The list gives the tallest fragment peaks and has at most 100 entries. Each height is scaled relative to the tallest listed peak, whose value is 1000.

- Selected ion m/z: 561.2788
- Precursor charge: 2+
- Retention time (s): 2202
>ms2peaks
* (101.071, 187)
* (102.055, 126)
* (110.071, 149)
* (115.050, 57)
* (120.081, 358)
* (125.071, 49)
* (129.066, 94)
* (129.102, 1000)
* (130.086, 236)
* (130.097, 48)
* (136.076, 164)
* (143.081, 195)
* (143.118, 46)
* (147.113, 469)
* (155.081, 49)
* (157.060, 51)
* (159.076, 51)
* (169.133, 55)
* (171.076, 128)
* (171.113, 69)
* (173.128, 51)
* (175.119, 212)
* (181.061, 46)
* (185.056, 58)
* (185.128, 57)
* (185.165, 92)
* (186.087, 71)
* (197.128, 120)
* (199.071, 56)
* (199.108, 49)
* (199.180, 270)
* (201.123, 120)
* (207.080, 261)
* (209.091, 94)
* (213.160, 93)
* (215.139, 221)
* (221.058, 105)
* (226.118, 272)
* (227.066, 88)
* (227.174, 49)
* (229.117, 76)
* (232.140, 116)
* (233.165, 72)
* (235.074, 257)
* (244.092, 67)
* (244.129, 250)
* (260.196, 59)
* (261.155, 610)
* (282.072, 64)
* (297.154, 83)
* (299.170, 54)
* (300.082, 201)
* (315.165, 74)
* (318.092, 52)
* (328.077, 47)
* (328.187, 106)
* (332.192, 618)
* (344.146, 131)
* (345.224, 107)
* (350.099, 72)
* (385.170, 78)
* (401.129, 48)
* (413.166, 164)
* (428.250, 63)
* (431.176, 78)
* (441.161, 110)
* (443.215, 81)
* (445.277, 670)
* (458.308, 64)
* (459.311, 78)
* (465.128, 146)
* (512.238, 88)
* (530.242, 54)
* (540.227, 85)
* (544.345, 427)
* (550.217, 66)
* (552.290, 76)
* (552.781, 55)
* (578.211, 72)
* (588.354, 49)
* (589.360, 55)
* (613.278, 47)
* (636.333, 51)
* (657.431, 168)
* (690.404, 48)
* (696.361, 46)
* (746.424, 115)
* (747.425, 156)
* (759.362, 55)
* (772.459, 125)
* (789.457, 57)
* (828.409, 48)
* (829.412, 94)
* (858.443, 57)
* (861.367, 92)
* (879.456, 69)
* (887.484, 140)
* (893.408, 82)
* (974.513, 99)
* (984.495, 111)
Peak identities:
129.10,y1-H2O
445.28,y4
332.19,y3
261.16,y2
147.11,y1
544.35,y5
207.08,a2
235.07,b2
244.13,y2-NH3
130.09,y1-NH3
300.08,int SDD-H2O
657.43,y6
465.13,b4
887.48,y8
344.15,int DDL
171.08,b2-CH4SO
772.46,y7
328.19,int DLV
974.51,y9
443.22,int DDLV
431.18,int SDDL
315.17,y3-NH3
350.10,b3
578.21,b5
550.22,a5
428.25,y4-NH3
299.17,int LAN
318.09,int SDD
401.13,b4-CH4SO
613.28,b6-CH4SO
Peptide call: M[Oxidation]SDDLVLANK
How sure: high
Close rivals: nothing close
Mods: oxidation on M1 | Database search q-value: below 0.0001 | Residues the ladder does not order: none

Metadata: Sample from Drosophila melanogaster. Enzyme: trypsin. Fragmentation: HCD; instrument: Q Exactive.